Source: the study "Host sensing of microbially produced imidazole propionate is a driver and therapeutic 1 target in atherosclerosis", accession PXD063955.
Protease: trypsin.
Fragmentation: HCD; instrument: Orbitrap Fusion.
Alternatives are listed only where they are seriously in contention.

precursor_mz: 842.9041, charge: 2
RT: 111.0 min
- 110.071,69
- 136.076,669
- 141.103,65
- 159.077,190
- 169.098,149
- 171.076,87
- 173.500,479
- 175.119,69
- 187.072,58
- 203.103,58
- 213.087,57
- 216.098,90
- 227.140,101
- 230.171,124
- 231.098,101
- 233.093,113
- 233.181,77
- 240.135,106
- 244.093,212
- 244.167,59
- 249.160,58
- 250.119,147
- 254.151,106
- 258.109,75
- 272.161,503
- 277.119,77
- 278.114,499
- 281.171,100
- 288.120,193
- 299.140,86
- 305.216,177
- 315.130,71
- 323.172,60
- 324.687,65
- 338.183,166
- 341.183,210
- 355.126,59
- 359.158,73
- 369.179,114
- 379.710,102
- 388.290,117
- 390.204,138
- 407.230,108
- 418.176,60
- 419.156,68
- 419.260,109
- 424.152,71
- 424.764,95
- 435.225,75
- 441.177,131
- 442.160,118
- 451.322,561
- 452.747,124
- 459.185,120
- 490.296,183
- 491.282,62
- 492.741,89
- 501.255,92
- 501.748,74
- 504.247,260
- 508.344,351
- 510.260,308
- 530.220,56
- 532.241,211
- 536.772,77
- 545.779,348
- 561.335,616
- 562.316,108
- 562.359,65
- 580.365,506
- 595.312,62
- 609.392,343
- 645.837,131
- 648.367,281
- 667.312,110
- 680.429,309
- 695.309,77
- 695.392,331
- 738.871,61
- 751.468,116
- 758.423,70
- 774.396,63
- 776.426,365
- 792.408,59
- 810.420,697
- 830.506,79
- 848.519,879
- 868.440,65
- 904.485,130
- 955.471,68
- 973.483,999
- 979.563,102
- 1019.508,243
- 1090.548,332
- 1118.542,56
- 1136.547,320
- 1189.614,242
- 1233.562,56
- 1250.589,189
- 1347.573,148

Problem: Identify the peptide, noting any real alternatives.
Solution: TGLYNYYDDEK(tmtpro), very high, 99%

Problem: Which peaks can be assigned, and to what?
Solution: 136.076 [Y immonium], 159.077 [b2], 244.167 [a3], 254.151 [b3-18], 272.161 [b3], 305.216 [intact tag], 407.230 [a4], 435.225 [b4], 441.177 [int YNY], 442.160 [int YYD], 451.322 [y1], 532.241 [b5-17], 562.359 [y2-18], 580.365 [y2], 695.309 [b6-17], 695.392 [y3], 792.408 [y4-18], 810.420 [y4], 955.471 [y5-18], 973.483 [y5], 1118.542 [y6-18], 1136.547 [y6], 1233.562 [y7-17], 1250.589 [y7]